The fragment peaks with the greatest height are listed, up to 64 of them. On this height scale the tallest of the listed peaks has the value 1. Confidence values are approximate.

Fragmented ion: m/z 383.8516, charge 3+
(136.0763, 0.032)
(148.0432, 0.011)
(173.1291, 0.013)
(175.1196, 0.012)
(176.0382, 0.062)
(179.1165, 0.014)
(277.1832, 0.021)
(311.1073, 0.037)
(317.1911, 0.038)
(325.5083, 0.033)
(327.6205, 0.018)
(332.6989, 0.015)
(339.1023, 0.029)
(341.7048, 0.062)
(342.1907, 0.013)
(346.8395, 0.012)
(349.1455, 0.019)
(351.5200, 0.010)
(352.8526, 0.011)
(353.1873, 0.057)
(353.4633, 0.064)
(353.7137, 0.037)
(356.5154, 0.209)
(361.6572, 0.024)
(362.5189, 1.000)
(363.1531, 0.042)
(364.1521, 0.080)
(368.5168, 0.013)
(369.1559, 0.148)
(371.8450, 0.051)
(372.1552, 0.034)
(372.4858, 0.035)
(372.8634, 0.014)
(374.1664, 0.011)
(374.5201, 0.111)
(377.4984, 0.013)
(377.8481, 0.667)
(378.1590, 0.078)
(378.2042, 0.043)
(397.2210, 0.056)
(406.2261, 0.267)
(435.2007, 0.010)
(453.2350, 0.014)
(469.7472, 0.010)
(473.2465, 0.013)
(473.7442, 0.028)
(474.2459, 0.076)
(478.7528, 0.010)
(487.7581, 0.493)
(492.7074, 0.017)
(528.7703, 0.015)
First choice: (fo)-M(ox)YEEHLKR 90%
Intensity explained: 67% | Backbone bonds with an ion: 5 of 7 | Precursor neutral mass: 1148.533 Da | Residues whose order the peaks leave open: H5-K7
What each peak is: 175.1196 [y1]; 277.1832 [y4(2+)]; 341.7048 [y5(2+)]; 406.2261 [y6(2+)]; 487.7581 [y7(2+)]; 325.5083 [y7(3+)]; 176.0382 [b1]; 339.1023 [b2]; 332.6989 [y5-H2O(2+)]; 397.2210 [y6-H2O(2+)]; 478.7528 [y7-H2O(2+)]; 148.0432 [a1]; 311.1073 [a2]; 362.5189 [parent-CH4SO(3+)]; 377.8481 [parent-H2O(3+)]; 136.0763 [Imm-Y]

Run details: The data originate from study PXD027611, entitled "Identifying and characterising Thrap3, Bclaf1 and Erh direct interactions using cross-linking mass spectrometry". Sample from Mus musculus. The sample: strain: mouse embryonic stem cells; material: nuclear extract; treatment: DSSO cross-linking; extract: anti-ARID1A immunoprecipitation, high-pH reversed-phase fractionated. The digesting enzyme was trypsin. For these measurements the instrument was Orbitrap Fusion Lumos and fragmentation was done by CID.